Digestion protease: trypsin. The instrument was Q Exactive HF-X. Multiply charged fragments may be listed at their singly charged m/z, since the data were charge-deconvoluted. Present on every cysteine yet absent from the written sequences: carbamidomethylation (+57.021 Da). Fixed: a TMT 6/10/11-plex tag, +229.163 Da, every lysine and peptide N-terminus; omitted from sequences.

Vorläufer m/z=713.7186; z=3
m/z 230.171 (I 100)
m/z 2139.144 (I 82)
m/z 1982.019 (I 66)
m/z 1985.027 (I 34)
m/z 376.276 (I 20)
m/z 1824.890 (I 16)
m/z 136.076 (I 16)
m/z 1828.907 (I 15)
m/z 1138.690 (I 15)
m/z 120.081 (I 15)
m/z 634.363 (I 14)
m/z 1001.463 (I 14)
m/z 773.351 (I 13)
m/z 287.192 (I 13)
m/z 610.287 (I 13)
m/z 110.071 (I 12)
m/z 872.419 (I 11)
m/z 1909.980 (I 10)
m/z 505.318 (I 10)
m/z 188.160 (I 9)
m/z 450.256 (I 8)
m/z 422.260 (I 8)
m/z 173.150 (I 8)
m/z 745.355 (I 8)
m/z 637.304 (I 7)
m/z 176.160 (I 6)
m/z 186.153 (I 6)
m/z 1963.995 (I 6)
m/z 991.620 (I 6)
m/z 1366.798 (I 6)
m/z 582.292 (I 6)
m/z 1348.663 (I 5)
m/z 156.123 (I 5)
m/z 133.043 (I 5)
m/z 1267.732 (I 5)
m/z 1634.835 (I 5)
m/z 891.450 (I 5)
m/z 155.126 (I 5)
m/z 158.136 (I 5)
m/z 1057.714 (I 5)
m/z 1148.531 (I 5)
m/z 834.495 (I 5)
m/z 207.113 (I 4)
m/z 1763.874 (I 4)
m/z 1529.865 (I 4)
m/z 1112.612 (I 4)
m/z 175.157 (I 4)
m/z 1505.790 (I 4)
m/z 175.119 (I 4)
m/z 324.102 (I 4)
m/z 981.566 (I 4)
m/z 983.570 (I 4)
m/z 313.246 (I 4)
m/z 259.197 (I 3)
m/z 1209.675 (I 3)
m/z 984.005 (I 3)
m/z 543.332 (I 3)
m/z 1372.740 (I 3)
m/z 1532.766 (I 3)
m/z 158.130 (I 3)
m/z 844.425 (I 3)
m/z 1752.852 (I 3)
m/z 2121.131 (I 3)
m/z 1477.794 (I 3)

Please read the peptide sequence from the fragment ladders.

The precursor has m/z 713.7186 and charge 3+, which gives a neutral mass of 2138.134 Da.

Reading from the C-terminal end, the y series starts at water plus a proton (19.018):
y1 376.276: +357.258 = K(+229.16)
y2 505.318: +129.042 = E
y3 634.363: +129.045 = E
y4 991.620: +357.257 = K(+229.16)
y5 1138.690: +147.070 = F
y6 1267.732: +129.042 = E
y7 1366.798: +99.066 = V
y8 1529.865: +163.067 = Y
From the final y ion to the full peptide (MH+): 609.28 = a gap, left open

We read the b series from the N-terminus, starting from a proton (1.007):
b1 287.192: +286.185 = G with the terminal +229.16
b2 450.256: +163.064 = Y
b3 610.287: +160.031 = C(+57.02)
b4 773.351: +163.064 = Y
b5 872.419: +99.068 = V
b6 1001.463: +129.044 = E
b7 1148.531: +147.068 = F
b8 1505.790: +357.259 = K(+229.16)
b9 1634.835: +129.045 = E
b10 1763.874: +129.039 = E
From the last b ion up to MH+ less water: 357.26 = K(+229.16)

The matched peptide reads GYCYVEFKEEK and has a calculated mass of 2138.133 Da.

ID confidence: 99%
Marked peaks:
ion	m/z
y1	376.276
y2	505.318
y3	634.363
y4	991.620
y5	1138.690
y6	1267.732
y7	1366.798
y8	1529.865
b1	287.192
b2	450.256
b3	610.287
b4	773.351
b5	872.419
b6	1001.463
b7	1148.531
b8	1505.790
b9	1634.835
b10	1763.874
a1	259.197
a2	422.260
a3	582.292
a4	745.355
a5	844.425
a8	1477.794
p	2139.144
immonium F	120.081
immonium C(cam)	133.043
immonium Y	136.076
whole tag	230.171